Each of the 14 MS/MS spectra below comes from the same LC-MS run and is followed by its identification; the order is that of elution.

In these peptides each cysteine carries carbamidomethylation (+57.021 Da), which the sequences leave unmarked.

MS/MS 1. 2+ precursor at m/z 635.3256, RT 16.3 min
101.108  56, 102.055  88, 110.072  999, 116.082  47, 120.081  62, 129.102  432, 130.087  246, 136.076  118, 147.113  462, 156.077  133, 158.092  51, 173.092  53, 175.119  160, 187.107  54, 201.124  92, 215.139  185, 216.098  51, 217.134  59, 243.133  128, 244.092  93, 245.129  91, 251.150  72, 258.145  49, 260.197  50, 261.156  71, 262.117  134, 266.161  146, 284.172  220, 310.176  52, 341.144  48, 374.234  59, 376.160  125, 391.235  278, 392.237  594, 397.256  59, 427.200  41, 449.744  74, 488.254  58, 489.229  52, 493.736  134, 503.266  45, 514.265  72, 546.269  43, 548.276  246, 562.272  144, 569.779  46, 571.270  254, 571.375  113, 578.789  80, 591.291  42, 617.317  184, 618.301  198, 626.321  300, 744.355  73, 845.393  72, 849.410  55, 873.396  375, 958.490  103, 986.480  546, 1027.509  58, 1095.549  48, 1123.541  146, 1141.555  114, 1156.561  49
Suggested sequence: IEESREELHK - 99%
Modifications: none
Theoretical neutral mass: 1268.6361 Da
Share of listed intensity explained: 57%
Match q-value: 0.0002
Fragment matches: immonium H (110.07) | b8 (986.48) | y1 (147.11) | y1-H2O (129.10) | b7 (873.40) | prec-H2O²⁺ (626.32) | y1-NH3 (130.09) | y2 (284.17) | a2 (215.14) | b9 (1123.54) | y2-H2O (266.16) | b9²⁺ (562.27) | b8²⁺ (493.74) | b2 (243.13) | a8 (958.49) | immonium E (102.06) | y9²⁺ (578.79) | y7²⁺ (449.74) | b6 (744.36) | LH internal (251.15) | y8²⁺ (514.27) | y3 (397.26) | y8 (1027.51) | immonium K (101.11) | y9 (1156.56) | a9 (1095.55) | y9-H2O²⁺ (569.78)

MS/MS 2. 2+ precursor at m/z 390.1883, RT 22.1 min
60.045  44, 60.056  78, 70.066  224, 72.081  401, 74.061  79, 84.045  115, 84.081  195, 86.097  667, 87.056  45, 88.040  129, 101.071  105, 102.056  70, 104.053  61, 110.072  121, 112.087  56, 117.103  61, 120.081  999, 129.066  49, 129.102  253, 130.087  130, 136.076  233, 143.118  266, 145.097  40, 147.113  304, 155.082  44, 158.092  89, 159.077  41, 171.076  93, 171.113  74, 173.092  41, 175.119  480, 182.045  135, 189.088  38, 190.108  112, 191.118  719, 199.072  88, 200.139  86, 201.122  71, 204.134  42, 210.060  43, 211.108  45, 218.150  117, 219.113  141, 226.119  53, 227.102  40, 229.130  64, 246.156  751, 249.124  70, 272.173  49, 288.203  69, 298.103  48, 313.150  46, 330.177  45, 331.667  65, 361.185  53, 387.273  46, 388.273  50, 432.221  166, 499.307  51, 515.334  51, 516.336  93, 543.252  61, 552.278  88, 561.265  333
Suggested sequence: AFEADAR - 99%
Modifications: none
Theoretical neutral mass: 778.3610 Da
Share of listed intensity explained: 44%
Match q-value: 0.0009
Fragment matches: immonium F (120.08) | y2 (246.16) | a2 (191.12) | y1 (175.12) | y5 (561.27) | y4 (432.22) | b2 (219.11) | immonium D (88.04) | immonium E-H2O (84.05) | y1-NH3 (158.09) | immonium E (102.06) | y2-NH3 (229.13) | y5-H2O (543.25) | immonium R-NH3 (112.09) | y3 (361.19)

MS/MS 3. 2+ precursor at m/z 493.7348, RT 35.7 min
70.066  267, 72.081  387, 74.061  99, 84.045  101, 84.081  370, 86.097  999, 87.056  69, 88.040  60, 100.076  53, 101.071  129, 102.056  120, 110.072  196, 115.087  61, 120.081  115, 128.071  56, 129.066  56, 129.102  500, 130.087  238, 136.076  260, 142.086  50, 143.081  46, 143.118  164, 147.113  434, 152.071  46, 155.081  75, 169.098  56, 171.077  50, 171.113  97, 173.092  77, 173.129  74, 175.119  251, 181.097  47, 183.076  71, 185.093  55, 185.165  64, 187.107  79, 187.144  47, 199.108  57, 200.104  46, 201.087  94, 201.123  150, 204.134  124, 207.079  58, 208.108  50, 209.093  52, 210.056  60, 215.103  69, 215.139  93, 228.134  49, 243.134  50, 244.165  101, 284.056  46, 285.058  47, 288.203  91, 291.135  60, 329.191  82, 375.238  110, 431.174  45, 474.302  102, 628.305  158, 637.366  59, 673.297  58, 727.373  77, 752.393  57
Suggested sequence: M[+15.9949]SDYVVTR - 99%
Modifications: oxidation on M1
Theoretical neutral mass: 985.4539 Da
Share of listed intensity explained: 19%
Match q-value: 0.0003
Fragment matches: immonium V (72.08) | immonium Y (136.08) | y1 (175.12) | y3 (375.24) | y4 (474.30) | immonium T (74.06) | immonium D (88.04) | y5 (637.37) | a2 (207.08) | y6 (752.39) | b2-CH4SO (171.08)

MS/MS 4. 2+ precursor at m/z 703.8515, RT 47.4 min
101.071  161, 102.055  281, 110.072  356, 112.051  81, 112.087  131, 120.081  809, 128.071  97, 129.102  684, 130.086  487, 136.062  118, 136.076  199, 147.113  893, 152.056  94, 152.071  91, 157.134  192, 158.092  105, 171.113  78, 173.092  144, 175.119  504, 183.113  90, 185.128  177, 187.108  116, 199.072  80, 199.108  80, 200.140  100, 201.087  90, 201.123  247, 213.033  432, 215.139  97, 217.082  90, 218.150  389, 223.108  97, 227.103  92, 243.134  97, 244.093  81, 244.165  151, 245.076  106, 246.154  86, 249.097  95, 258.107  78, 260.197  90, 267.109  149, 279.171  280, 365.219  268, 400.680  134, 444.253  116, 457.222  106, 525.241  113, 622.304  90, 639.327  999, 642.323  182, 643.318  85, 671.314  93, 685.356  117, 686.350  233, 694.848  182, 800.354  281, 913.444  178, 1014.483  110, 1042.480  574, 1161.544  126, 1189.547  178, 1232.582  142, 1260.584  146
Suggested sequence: EREQQELEFAK - 99%
Modifications: none
Theoretical neutral mass: 1405.6838 Da
Share of listed intensity explained: 59%
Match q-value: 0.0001
Fragment matches: y10²⁺ (639.33) | y1 (147.11) | immonium F (120.08) | y1-H2O (129.10) | b8 (1042.48) | y1-NH3 (130.09) | y2 (218.15) | a1 (102.06) | b6 (800.35) | y3 (365.22) | y2-NH3 (201.12) | prec-H2O²⁺ (694.85) | b7 (913.44) | b9 (1189.55) | immonium Q (101.07) | b10 (1260.58) | b6²⁺ (400.68) | immonium R-NH3 (112.09) | b4-H2O (525.24) | a8 (1014.48) | b7²⁺ (457.22) | y2-H2O (200.14) | EL-CO internal (215.14) | EL internal (243.13) | b5 (671.31) | a5 (643.32) | EQ internal (258.11)

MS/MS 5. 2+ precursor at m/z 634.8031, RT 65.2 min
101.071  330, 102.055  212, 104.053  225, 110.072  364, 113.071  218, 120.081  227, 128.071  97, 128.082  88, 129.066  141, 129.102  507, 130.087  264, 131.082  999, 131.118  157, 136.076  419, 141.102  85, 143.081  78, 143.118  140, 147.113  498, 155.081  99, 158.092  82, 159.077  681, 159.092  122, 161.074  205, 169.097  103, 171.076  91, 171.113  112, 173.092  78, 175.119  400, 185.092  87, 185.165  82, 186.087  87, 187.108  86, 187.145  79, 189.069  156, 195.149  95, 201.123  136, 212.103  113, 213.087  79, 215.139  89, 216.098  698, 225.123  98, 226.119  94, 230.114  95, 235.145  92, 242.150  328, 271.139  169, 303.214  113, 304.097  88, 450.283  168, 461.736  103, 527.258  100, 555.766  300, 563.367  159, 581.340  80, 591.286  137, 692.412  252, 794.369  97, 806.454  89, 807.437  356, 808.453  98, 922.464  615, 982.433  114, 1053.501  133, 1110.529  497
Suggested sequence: SAGMDDELFRK - 99%
Modifications: none
Theoretical neutral mass: 1267.5867 Da
Share of listed intensity explained: 62%
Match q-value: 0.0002
Fragment matches: a2 (131.08) | b3 (216.10) | b2 (159.08) | y7 (922.46) | y1-H2O (129.10) | y1 (147.11) | y9 (1110.53) | y6 (807.44) | AG-CO internal (101.07) | y9²⁺ (555.77) | y1-NH3 (130.09) | y5 (692.41) | immonium F (120.08) | immonium M (104.05) | immonium E (102.06) | GM-CO internal (161.07) | y3 (450.28) | y4 (563.37) | GM internal (189.07) | AG internal (129.07) | y10²⁺ (591.29) | y8 (1053.50) | y2 (303.21) | y7²⁺ (461.74) | y8²⁺ (527.26) | GMD internal (304.10)

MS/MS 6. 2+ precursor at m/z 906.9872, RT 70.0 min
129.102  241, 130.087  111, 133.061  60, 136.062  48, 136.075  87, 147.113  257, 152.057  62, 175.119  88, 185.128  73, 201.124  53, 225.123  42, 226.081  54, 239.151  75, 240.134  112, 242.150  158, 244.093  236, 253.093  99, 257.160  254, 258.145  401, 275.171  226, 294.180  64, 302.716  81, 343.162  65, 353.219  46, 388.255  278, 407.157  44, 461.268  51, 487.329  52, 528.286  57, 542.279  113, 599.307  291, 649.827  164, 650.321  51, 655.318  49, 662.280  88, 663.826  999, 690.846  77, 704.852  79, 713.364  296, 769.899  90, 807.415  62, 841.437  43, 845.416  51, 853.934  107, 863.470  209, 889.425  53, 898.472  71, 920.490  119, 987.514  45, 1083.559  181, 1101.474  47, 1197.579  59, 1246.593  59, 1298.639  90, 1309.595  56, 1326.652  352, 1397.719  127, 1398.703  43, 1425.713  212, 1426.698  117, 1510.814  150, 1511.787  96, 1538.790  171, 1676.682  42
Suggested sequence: ALAHREELYNEVLQK - 99%
Modifications: none
Theoretical neutral mass: 1811.9530 Da
Share of listed intensity explained: 70%
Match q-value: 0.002
Fragment matches: b11²⁺ (663.83) | y2-NH3 (258.15) | b11 (1326.65) | b12²⁺ (713.36) | b10²⁺ (599.31) | y3 (388.26) | y1 (147.11) | y2-H2O (257.16) | y1-H2O (129.10) | NE internal (244.09) | y2 (275.17) | b12 (1425.71) | b9 (1083.56) | b13 (1538.79) | LQ internal (242.15) | a12 (1397.72) | b8 (920.49) | b9²⁺ (542.28) | y1-NH3 (130.09) | b13²⁺ (769.90) | immonium Y (136.08) | b12-NH3²⁺ (704.85) | b2 (185.13) | prec-NH3²⁺ (898.47) | NEV internal (343.16) | b7 (807.42) | b10 (1197.58) | b11-NH3 (1309.60) | NE-H2O internal (226.08) | y4 (487.33) | b11-NH3²⁺ (655.32) | YNE internal (407.16)

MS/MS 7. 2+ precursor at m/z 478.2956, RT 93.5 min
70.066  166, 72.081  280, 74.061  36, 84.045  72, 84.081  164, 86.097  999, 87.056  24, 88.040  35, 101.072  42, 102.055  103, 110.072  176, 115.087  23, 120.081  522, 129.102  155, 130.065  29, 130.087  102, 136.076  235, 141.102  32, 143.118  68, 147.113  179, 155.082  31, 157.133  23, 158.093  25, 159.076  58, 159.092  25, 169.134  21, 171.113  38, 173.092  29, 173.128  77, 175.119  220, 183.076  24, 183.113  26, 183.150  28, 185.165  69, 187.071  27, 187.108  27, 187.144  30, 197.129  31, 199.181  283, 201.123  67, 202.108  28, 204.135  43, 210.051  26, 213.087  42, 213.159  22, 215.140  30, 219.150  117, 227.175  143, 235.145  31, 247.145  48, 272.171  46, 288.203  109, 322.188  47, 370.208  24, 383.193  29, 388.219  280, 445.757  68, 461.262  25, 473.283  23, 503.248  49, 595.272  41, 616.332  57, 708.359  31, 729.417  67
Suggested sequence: ILIIDPSGK - 99%
Modifications: none
Theoretical neutral mass: 954.5750 Da
Share of listed intensity explained: 47%
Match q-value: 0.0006
Fragment matches: immonium L/I (86.10) | a2 (199.18) | y4 (388.22) | y1 (147.11) | immonium P (70.07) | immonium K-NH3 (84.08) | y1-H2O (129.10) | b2 (227.18) | y1-NH3 (130.09) | y7 (729.42) | y6 (616.33) | y5 (503.25) | y2 (204.14) | DP internal (213.09) | immonium D (88.04) | y2-NH3 (187.11) | y4-H2O (370.21)

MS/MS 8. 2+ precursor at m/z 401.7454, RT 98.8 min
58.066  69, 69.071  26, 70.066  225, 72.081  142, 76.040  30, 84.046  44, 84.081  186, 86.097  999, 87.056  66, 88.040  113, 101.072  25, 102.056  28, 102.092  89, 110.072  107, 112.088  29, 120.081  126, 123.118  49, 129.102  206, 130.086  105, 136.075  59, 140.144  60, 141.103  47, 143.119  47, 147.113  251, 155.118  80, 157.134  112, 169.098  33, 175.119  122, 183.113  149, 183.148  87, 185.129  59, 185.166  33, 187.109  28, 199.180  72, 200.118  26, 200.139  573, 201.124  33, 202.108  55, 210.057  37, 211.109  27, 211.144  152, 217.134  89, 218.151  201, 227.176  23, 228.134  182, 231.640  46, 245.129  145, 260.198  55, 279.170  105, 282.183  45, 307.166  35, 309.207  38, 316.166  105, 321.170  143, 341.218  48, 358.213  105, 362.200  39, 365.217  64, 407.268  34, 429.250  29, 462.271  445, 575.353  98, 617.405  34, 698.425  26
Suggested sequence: NLIPFAK - 99%
Modifications: none
Theoretical neutral mass: 801.4749 Da
Share of listed intensity explained: 68%
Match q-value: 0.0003
Fragment matches: immonium L/I (86.10) | a2 (200.14) | y4 (462.27) | y1 (147.11) | immonium P (70.07) | y1-H2O (129.10) | y2 (218.15) | immonium K-NH3 (84.08) | b2 (228.13) | IP internal (211.14) | PF internal (245.13) | immonium F (120.08) | PFA internal (316.17) | y1-NH3 (130.09) | IPF internal (358.21) | y5 (575.35) | PF-CO internal (217.13) | IP-CO internal (183.15) | LI-CO internal (199.18) | a1 (87.06) | y3 (365.22) | b3 (341.22) | y4²⁺ (231.64) | y2-NH3 (201.12) | IPFA internal (429.25) | b2-NH3 (211.11) | LI internal (227.18)

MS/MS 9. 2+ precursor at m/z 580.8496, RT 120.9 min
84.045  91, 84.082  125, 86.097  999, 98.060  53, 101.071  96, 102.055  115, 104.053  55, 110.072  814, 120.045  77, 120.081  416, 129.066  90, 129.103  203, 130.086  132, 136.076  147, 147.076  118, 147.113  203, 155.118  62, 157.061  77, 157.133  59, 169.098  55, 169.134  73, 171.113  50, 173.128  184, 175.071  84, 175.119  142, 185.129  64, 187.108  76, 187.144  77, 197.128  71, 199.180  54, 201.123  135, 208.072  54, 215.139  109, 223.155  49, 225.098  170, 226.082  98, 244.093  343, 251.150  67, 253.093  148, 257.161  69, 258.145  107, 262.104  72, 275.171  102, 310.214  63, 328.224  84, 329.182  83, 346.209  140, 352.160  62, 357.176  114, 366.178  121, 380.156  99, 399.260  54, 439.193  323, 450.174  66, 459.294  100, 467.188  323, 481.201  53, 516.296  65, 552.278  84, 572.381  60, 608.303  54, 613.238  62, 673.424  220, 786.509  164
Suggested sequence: SSSIITILAQK - 99%
Modifications: none
Theoretical neutral mass: 1159.6812 Da
Share of listed intensity explained: 44%
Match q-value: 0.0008
Fragment matches: immonium L/I (86.10) | b3-H2O (244.09) | y6 (673.42) | y1-H2O (129.10) | y1 (147.11) | y7 (786.51) | y3 (346.21) | y1-NH3 (130.09) | immonium K-NH3 (84.08) | a2 (147.08) | b4-H2O (357.18) | y2-NH3 (258.15) | y2 (275.17) | y4 (459.29) | immonium Q (101.07) | immonium Q-NH3 (84.05) | b2 (175.07) | IIT internal (328.22) | y3-NH3 (329.18) | b2-H2O (157.06) | b3 (262.10) | y2-H2O (257.16) | IIT-H2O internal (310.21) | y5 (572.38) | TILA internal (399.26)

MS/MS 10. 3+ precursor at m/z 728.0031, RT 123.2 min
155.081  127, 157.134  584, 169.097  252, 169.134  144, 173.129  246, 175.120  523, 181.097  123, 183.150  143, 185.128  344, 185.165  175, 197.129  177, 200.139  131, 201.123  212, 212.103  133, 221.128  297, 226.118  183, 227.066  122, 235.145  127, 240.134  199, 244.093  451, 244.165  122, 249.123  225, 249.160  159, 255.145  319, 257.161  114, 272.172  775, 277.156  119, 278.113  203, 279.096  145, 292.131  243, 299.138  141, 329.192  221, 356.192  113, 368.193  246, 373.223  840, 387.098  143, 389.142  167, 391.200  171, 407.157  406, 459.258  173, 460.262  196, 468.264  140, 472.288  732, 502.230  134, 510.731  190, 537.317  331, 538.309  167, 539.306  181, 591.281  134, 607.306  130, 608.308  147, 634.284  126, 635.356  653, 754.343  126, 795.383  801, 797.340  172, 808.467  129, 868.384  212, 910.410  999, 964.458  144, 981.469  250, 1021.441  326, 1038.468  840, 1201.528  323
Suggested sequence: ALYDQYNLYQDCYVTPR - 99%
Modifications: only the fixed ones
Theoretical neutral mass: 2180.9837 Da
Share of listed intensity explained: 66%
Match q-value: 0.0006
Fragment matches: y7 (910.41) | y3 (373.22) | y8 (1038.47) | y6 (795.38) | y2 (272.17) | y4 (472.29) | y5 (635.36) | a2 (157.13) | y1 (175.12) | DQ internal (244.09) | YDQ internal (407.16) | b2 (185.13) | y8-NH3 (1021.44) | y9 (1201.53) | y2-NH3 (255.15) | b8 (981.47) | VT-CO internal (173.13) | QY internal (292.13) | VT internal (201.12) | b7 (868.38) | YN internal (278.11) | y8-H2O²⁺ (510.73) | YNL internal (391.20) | LY-CO internal (249.16) | YD internal (279.10) | b5 (591.28) | b6 (754.34) | LY internal (277.16) | y3-NH3 (356.19)

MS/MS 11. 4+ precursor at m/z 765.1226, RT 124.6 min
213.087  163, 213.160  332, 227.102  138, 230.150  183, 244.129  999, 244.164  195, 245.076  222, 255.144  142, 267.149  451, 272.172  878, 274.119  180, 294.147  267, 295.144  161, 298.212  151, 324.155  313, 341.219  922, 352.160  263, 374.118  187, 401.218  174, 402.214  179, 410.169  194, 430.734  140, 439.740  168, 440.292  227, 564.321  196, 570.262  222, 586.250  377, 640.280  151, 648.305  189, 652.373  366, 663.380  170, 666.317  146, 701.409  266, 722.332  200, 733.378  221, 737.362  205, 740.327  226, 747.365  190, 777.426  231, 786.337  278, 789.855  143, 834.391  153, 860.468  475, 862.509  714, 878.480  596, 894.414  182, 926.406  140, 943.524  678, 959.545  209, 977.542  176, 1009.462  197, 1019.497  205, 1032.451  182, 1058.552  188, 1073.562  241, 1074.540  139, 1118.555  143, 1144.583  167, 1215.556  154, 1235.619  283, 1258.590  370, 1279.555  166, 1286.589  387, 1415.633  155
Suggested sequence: VLVDHVNTVQTSWVAEHNEISEFEM[+15.9949]K - 99%
Modifications: oxidation on M25
Theoretical neutral mass: 3056.4550 Da
Share of listed intensity explained: 33%
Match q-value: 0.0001
Fragment matches: b8 (878.48) | b8-H2O (860.47) | b2 (213.16) | b22-H2O²⁺ (1235.62) | y6 (786.34) | y2 (294.15) | VDH internal (352.16) | b7 (777.43) | y12²⁺ (740.33) | y4 (570.26) | b9-H2O (959.55) | y6-CH4SO (722.33) | b5 (564.32) | y2-CH4SO (230.15) | y15-CH4SO²⁺ (894.41) | y17-NH3²⁺ (1032.45) | b9 (977.54) | b6 (663.38) | b8²⁺ (439.74) | y10 (1279.56) | y10-CH4SO (1215.56) | y10²⁺ (640.28) | y13²⁺ (789.86) | b8-H2O²⁺ (430.73) | y15²⁺ (926.41)

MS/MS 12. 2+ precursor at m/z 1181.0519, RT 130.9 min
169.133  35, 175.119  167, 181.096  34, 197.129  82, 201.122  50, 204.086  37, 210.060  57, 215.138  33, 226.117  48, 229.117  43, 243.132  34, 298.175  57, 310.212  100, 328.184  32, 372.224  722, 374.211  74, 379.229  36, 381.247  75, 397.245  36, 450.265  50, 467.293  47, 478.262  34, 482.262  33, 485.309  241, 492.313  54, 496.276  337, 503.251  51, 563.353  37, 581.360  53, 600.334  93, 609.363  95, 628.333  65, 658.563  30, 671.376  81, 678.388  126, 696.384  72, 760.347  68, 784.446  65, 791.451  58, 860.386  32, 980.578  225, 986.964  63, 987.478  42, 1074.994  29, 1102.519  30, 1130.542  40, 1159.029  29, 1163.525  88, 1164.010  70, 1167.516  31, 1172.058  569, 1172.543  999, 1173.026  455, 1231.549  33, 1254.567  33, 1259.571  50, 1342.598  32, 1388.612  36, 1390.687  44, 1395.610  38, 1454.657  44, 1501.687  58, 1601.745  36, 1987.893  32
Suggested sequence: QMETVRDLEEQLEQEEQAR - 99%
Modifications: none
Theoretical neutral mass: 2360.0914 Da
Share of listed intensity explained: 37%
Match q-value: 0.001
Fragment matches: prec-NH3²⁺ (1172.54) | prec-H2O²⁺ (1172.06) | y1 (175.12) | y3 (374.21) | y6 (760.35) | y16²⁺ (986.96) | y12 (1501.69) | y4 (503.25) | y10 (1259.57) | b12-H2O (1454.66) | y9 (1130.54) | b13 (1601.75) | y11 (1388.61) | b10 (1231.55) | b11-NH3 (1342.60) | b7 (860.39) | b16 (1987.89) | b9 (1102.52)

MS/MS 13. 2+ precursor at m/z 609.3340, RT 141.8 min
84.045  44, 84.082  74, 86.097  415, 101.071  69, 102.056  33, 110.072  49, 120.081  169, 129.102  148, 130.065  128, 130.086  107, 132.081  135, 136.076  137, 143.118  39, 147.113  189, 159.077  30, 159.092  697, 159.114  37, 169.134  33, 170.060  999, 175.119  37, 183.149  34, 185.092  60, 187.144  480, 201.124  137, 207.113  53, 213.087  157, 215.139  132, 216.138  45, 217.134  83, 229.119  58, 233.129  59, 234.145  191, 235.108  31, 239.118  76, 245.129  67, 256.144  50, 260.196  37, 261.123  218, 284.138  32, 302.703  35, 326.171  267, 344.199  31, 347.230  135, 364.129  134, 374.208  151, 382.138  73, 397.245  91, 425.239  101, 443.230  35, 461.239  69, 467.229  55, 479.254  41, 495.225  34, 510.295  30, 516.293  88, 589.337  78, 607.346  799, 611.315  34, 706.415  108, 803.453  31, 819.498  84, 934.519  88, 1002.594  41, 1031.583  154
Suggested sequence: WPDLVPYLSK - 99%
Modifications: none
Theoretical neutral mass: 1216.6492 Da
Share of listed intensity explained: 59%
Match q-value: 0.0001
Fragment matches: y5 (607.35) | immonium W (159.09) | immonium L/I (86.10) | PDL internal (326.17) | PY internal (261.12) | y2 (234.15) | y1 (147.11) | PD internal (213.09) | y9 (1031.58) | PYL internal (374.21) | y1-H2O (129.10) | immonium Y (136.08) | LS internal (201.12) | y3 (347.23) | y6 (706.42) | y1-NH3 (130.09) | PDLV internal (425.24) | y9²⁺ (516.29) | y8 (934.52) | y7 (819.50) | y5-H2O (589.34) | immonium K-NH3 (84.08) | PYLS internal (461.24) | PD-CO internal (185.09) | PY-CO internal (233.13) | DL internal (229.12) | a2 (256.14) | y2-H2O (216.14) | b5 (611.32) | b2 (284.14) | y4 (510.30)

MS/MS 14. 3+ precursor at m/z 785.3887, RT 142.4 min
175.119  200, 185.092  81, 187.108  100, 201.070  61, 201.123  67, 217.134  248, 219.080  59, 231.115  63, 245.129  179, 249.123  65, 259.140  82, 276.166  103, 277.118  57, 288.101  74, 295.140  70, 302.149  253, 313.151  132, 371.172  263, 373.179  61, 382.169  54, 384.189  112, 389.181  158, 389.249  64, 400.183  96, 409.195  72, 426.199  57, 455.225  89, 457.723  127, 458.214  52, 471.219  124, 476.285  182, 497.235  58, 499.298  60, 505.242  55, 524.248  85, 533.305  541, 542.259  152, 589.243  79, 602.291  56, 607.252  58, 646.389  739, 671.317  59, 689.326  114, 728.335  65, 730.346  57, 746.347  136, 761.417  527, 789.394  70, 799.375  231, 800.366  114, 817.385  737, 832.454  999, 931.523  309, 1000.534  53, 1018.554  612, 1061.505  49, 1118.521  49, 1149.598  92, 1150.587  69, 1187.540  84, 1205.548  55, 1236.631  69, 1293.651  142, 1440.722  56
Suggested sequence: SPSQAAFGAPFGSMSVADLGSLTR - 98%
Modifications: none
Theoretical neutral mass: 2353.1372 Da
Share of listed intensity explained: 87%
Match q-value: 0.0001
Fragment matches: y8 (832.45) | y6 (646.39) | b9 (817.39) | y10 (1018.55) | y5 (533.31) | y7 (761.42) | y9 (931.52) | PFG internal (302.15) | PF-CO internal (217.13) | b9-H2O (799.38) | y1 (175.12) | y4 (476.29) | PF internal (245.13) | PFGS internal (389.18) | b6 (542.26) | y13 (1293.65) | b8 (746.35) | PSQ internal (313.15) | b5 (471.22) | b7 (689.33) | b9-NH3 (800.37) | PSQA internal (384.19) | y2 (276.17) | SV internal (187.11) | b4 (400.18) | y11 (1149.60) | PSQAA internal (455.23) | b6-H2O (524.25) | b13-H2O (1187.54) | y2-NH3 (259.14) | b2 (185.09) | PSQ-H2O internal (295.14) | a9 (789.39) | y12 (1236.63) | SL internal (201.12) | b8-H2O (728.34) | y3 (389.25) | SM-H2O internal (201.07) | SM internal (219.08) | b7-H2O (671.32) | PFGSMS internal (607.25) | PSQAAF internal (602.29) | y14 (1440.72) | b13 (1205.55) | b4-H2O (382.17) | y10-H2O (1000.53) | b12 (1118.52) | b11 (1061.51)

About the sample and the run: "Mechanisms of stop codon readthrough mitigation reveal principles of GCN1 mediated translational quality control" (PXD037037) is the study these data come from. The study covers Caenorhabditis elegans and Homo sapiens. Proteolysis was carried out with trypsin. Acquisition: HCD on Q Exactive HF.